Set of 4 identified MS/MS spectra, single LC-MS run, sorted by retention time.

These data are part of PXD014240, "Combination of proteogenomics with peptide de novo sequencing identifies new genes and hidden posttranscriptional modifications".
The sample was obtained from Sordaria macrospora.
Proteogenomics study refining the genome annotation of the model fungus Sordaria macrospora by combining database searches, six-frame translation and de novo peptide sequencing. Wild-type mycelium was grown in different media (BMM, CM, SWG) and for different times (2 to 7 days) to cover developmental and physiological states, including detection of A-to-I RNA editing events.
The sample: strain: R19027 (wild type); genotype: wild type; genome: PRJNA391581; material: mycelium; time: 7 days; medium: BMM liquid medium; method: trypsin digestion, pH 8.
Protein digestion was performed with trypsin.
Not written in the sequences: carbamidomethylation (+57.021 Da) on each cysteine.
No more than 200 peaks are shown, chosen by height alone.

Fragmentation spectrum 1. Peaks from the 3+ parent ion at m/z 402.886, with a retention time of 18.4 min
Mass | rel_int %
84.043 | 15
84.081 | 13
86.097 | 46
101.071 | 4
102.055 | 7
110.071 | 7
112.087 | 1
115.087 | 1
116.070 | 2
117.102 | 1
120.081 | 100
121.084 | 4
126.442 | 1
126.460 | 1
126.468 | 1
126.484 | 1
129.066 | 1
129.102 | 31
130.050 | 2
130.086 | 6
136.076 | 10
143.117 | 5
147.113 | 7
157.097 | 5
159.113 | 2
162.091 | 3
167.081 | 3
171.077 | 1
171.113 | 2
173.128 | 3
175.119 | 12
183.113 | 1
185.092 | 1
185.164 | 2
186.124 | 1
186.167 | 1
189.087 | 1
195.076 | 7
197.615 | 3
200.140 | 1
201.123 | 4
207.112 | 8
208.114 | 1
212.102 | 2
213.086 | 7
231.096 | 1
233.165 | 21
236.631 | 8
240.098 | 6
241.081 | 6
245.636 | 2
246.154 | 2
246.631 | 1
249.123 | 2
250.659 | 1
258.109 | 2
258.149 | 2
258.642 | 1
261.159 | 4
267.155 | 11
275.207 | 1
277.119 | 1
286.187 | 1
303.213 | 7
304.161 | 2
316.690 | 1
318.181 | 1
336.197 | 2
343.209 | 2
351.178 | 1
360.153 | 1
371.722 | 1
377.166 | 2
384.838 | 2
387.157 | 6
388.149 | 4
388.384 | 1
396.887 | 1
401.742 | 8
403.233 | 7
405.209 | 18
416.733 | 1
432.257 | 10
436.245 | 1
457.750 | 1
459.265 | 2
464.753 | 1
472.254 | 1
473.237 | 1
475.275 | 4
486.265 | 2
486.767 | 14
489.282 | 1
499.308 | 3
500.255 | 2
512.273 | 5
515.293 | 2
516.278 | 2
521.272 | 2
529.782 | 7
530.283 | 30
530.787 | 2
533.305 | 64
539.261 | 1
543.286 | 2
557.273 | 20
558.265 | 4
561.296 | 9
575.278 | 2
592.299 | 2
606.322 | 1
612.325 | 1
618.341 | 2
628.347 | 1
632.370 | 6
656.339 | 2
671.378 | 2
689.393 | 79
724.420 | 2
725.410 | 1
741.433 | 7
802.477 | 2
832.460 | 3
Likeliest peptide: QEFIGVTERK
Reliability: 99%
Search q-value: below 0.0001
Residues whose order the peaks leave open: Q1-E2
Ions assigned: 84.043 -> E-H2O immonium, 84.081 -> K-NH3 immonium, 86.097 -> L/I immonium, 101.071 -> a1, 102.055 -> E immonium, 112.087 -> R-NH3 immonium, 120.081 -> F immonium, 121.084 -> F immonium isotope, 129.102 -> y1-H2O, 130.086 -> y1-NH3, 143.117 -> internal IG-CO, 147.113 -> y1, 157.097 -> internal GV, 171.113 -> internal IG, 173.128 -> internal VT-CO, 183.113 -> internal VT-H2O, 201.123 -> internal VT, 213.086 -> internal TE-H2O, 231.096 -> internal TE, 233.165 -> internal FI-CO, 240.098 -> b2-H2O, 241.081 -> b2-NH3, 249.123 -> internal EF-CO, 258.109 -> b2, 258.149 -> y4-H2O²⁺, 258.642 -> y4-NH3²⁺, 261.159 -> internal FI, 267.155 -> y4²⁺, 277.119 -> internal EF, 286.187 -> y2-NH3, 303.213 -> y2, 316.690 -> y5²⁺, 318.181 -> internal FIG, 336.197 -> y6-H2O²⁺, 388.149 -> b3-NH3, 396.887 -> precursor-H2O³⁺, 432.257 -> y3, 475.275 -> y8²⁺, 486.265 -> internal VTER, 500.255 -> b4-H2O, 515.293 -> y4-H2O, 516.278 -> y4-NH3, 533.305 -> y4, 557.273 -> b5-H2O, 575.278 -> b5, 632.370 -> y5, 656.339 -> b6-H2O, 671.378 -> y6-H2O, 689.393 -> y6, 802.477 -> y7

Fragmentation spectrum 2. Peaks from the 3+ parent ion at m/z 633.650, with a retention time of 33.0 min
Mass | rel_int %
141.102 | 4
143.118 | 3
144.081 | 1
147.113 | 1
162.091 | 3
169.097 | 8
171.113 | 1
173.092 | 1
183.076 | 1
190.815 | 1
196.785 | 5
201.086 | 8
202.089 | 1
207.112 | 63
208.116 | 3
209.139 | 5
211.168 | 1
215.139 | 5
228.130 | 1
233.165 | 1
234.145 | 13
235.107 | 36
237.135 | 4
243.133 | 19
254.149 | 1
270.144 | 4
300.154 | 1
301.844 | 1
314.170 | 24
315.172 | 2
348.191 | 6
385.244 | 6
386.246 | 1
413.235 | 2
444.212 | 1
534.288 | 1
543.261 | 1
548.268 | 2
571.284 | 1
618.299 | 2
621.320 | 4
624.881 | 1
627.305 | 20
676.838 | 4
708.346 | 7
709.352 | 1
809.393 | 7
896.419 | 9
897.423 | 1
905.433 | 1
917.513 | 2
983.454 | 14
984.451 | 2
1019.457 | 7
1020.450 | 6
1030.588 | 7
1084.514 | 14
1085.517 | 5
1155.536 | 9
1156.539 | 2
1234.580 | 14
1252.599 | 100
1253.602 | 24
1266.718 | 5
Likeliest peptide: SFLEAVPATSSTSSGKDSK
Reliability: 99%
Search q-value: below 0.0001
Residues whose order the peaks leave open: S1-F2, E4-A5, G15-D17
Ions assigned: 141.102 -> internal PA-CO, 143.118 -> internal AV-CO, 147.113 -> y1, 169.097 -> internal PA, 171.113 -> internal AV, 173.092 -> internal AT, 183.076 -> internal EA-H2O, 201.086 -> internal EA, 202.089 -> internal EA isotope, 207.112 -> a2, 208.116 -> a2 isotope, 215.139 -> internal LE-CO, 234.145 -> y2, 235.107 -> b2, 243.133 -> internal LE, 270.144 -> internal PAT, 300.154 -> internal EAV, 314.170 -> internal LEA, 315.172 -> internal LEA isotope, 348.191 -> b3, 534.288 -> y5, 548.268 -> b5, 618.299 -> y13-NH3²⁺, 621.320 -> y6, 708.346 -> y7, 709.352 -> y7 isotope, 809.393 -> y8, 896.419 -> y9, 897.423 -> y9 isotope, 983.454 -> y10, 984.451 -> y10 isotope, 1084.514 -> y11, 1085.517 -> y11 isotope, 1155.536 -> y12, 1156.539 -> y12 isotope, 1234.580 -> y13-H2O, 1252.599 -> y13, 1253.602 -> y13 isotope

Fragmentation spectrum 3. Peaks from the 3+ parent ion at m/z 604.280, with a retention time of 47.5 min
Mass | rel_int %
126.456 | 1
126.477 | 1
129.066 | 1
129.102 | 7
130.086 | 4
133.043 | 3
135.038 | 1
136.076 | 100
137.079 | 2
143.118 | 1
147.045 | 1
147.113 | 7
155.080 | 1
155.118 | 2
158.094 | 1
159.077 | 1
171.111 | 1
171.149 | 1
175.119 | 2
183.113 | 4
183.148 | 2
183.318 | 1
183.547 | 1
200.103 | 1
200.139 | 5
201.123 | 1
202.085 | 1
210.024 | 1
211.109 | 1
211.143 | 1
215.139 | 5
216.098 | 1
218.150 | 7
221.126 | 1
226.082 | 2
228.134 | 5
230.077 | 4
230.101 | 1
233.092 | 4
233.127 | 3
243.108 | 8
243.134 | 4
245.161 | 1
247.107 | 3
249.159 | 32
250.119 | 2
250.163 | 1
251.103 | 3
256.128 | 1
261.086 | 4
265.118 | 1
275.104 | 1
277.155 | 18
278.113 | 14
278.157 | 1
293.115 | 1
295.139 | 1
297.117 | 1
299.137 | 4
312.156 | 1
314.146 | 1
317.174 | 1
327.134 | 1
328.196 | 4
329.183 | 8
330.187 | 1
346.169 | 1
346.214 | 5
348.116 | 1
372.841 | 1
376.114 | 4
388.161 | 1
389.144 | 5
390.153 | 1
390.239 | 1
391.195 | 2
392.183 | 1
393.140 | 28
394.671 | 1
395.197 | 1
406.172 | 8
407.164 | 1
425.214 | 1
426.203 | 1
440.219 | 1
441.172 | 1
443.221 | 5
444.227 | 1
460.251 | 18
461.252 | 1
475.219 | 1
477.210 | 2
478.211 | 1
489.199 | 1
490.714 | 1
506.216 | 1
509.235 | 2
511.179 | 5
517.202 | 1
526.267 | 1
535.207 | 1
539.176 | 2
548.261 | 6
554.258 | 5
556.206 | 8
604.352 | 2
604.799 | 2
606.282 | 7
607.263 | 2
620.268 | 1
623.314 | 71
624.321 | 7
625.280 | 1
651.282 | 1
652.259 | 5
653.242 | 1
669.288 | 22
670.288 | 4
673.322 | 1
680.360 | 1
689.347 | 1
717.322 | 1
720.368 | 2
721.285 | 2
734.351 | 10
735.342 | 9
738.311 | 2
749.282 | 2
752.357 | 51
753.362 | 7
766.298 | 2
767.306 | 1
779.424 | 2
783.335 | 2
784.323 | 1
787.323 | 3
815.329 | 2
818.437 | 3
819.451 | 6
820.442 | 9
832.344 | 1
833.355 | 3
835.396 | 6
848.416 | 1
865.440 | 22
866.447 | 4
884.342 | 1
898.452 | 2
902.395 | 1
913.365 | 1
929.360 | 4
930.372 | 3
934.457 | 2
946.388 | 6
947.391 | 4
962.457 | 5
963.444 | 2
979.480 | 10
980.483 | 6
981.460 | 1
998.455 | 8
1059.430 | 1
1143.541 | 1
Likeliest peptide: LYYNDYNLEYNQAK
Reliability: 99%
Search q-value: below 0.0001
Residues whose order the peaks leave open: L1-Y2, N11-Q12
Ions assigned: 129.102 -> y1-H2O, 130.086 -> y1-NH3, 136.076 -> Y immonium, 137.079 -> Y immonium isotope, 147.113 -> y1, 200.103 -> internal QA, 200.139 -> y2-H2O, 201.123 -> y2-NH3, 215.139 -> internal LE-CO, 218.150 -> y2, 228.134 -> internal NL, 230.077 -> internal ND, 243.108 -> internal NQ, 243.134 -> internal LE, 249.159 -> a2, 250.119 -> internal YN-CO, 250.163 -> a2 isotope, 265.118 -> internal EY-CO, 275.104 -> internal EY-H2O, 277.155 -> b2, 278.113 -> internal YN, 278.157 -> b2 isotope, 293.115 -> internal EY, 299.137 -> internal YY-CO, 314.146 -> internal NQA, 327.134 -> internal YY, 328.196 -> y3-H2O, 329.183 -> y3-NH3, 330.187 -> y3-NH3 isotope, 391.195 -> internal YNL, 393.140 -> internal YND, 406.172 -> internal YNQ, 440.219 -> b3, 443.221 -> y4-NH3, 444.227 -> y4-NH3 isotope, 460.251 -> y4, 461.252 -> y4 isotope, 477.210 -> internal YNQA, 478.211 -> internal YNQA isotope, 526.267 -> a4, 554.258 -> b4, 556.206 -> internal YYND, 606.282 -> y5-NH3, 623.314 -> y5, 624.321 -> y5 isotope, 651.282 -> b5-H2O, 652.259 -> b5-NH3, 669.288 -> b5, 670.288 -> b5 isotope, 734.351 -> y6-H2O, 752.357 -> y6, 753.362 -> y6 isotope, 815.329 -> b6-NH3, 832.344 -> b6, 848.416 -> y7-NH3, 865.440 -> y7, 866.447 -> y7 isotope, 929.360 -> b7-NH3, 946.388 -> b7, 947.391 -> b7 isotope, 962.457 -> y8-NH3, 979.480 -> y8, 980.483 -> y8 isotope

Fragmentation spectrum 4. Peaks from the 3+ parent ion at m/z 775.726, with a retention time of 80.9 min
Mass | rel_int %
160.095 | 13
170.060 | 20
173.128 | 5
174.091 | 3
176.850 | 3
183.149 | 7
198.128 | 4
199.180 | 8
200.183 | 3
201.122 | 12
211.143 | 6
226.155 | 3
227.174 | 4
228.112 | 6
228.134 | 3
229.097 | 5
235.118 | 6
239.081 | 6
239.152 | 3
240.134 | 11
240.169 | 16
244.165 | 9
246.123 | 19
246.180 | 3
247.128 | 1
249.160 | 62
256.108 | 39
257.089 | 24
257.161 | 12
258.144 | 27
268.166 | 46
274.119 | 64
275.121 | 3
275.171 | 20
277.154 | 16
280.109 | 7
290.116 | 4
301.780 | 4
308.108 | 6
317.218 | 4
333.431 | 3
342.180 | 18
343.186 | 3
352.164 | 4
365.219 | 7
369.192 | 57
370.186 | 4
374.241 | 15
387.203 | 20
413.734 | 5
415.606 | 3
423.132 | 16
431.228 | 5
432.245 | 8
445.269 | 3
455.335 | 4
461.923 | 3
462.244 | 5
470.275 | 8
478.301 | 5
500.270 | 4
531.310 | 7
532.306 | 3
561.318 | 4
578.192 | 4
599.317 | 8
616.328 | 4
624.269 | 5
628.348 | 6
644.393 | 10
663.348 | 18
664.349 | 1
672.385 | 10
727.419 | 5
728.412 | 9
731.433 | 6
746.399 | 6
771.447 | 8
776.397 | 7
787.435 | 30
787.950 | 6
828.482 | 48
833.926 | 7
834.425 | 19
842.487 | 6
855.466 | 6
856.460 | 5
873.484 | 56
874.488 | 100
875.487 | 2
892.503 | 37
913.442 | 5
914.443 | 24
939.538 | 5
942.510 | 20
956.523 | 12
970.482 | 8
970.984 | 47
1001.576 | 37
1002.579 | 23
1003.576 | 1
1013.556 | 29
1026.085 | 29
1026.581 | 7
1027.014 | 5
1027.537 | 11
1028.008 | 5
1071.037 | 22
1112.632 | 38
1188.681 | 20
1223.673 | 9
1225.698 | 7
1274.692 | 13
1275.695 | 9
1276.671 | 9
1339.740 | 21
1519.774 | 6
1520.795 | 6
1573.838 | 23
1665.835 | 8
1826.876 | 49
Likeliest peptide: WSILCFDESSVKPIMSAVQK
Reliability: 99%
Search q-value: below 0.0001
Residues whose order the peaks leave open: W1-S2, F6-E8, S9-V11, P13-I14, Q19-K20
Ions assigned: 246.123 -> a2, 247.128 -> a2 isotope, 256.108 -> b2-H2O, 257.161 -> y2-H2O, 258.144 -> y2-NH3, 274.119 -> b2, 275.121 -> b2 isotope, 275.171 -> y2, 290.116 -> internal MSA, 369.192 -> b3-H2O, 374.241 -> y3, 387.203 -> b3, 423.132 -> internal CFD, 445.269 -> y4, 470.275 -> internal KPIM, 532.306 -> y5, 599.317 -> internal PIMSAV, 663.348 -> y6, 664.349 -> y6 isotope, 855.466 -> y8-H2O, 873.484 -> y8, 913.442 -> y16²⁺, 1001.576 -> y9, 1002.579 -> y9 isotope, 1003.576 -> y9 2nd isotope, 1274.692 -> y12, 1275.695 -> y12 isotope, 1665.835 -> y15
Probably co-isolated: YLPGIPLPHNIVANPSLVDAVK (3+), giving 246.180 -> y2, 277.154 -> b2, 317.218 -> y3, 431.228 -> b4, 432.245 -> y4, 531.310 -> y5, 644.393 -> y6, 731.433 -> y7, 828.482 -> y8, 1013.556 -> y10, 1112.632 -> y11